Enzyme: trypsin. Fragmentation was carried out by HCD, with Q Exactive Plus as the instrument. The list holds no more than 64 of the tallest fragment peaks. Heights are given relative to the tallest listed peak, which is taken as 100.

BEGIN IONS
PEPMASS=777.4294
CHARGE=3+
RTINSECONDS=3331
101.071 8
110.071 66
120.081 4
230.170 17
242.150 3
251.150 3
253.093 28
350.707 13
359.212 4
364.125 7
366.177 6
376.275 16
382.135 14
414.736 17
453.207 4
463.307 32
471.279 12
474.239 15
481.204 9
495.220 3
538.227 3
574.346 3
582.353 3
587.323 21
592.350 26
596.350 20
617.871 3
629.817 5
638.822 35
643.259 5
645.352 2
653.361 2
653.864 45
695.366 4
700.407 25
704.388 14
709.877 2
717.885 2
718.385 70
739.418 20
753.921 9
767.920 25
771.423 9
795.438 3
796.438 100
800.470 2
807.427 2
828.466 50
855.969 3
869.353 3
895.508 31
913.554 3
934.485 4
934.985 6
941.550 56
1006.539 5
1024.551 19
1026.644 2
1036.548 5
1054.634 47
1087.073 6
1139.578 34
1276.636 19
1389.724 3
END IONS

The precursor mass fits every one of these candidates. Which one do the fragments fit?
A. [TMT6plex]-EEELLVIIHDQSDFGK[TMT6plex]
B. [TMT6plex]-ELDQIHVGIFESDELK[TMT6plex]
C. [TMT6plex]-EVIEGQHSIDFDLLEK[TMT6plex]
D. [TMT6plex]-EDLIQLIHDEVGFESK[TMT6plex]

It's D: [TMT6plex]-EDLIQLIHDEVGFESK[TMT6plex]. Count of matched b and y ions: 2 for A, 4 for B, 3 for C and 24 for D.

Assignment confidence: 99%
Identified fragments: [(101.071, "immonium Q"), (110.071, "immonium H"), (120.081, "immonium F"), (230.170, "tag ion"), (242.150, "int. IQ"), (251.150, "int. IH"), (253.093, "int. HD"), (359.212, "b1"), (364.125, "int. HDE-18"), (366.177, "int. IHD"), (376.275, "y1"), (382.135, "int. HDE"), (463.307, "y2"), (474.239, "b2"), (481.204, "int. HDEV"), (495.220, "int. IHDE"), (587.323, "b3"), (592.350, "y3"), (596.350, "b8^2"), (629.817, "y9-18^2"), (638.822, "y9^2"), (645.352, "b9-17^2"), (653.864, "b9^2"), (695.366, "y10^2"), (700.407, "b4"), (709.877, "b10-17^2"), (718.385, "b10^2"), (739.418, "y4"), (767.920, "b11^2"), (771.423, "precursor-18^3"), (796.438, "y5"), (800.470, "a5"), (807.427, "y12-17^2"), (828.466, "b5"), (895.508, "y6"), (913.554, "a6"), (934.485, "b14^2"), (934.985, "b14^2 isotope"), (941.550, "b6"), (1006.539, "y7-18"), (1024.551, "y7"), (1026.644, "a7"), (1054.634, "b7"), (1139.578, "y8"), (1276.636, "y9"), (1389.724, "y10")]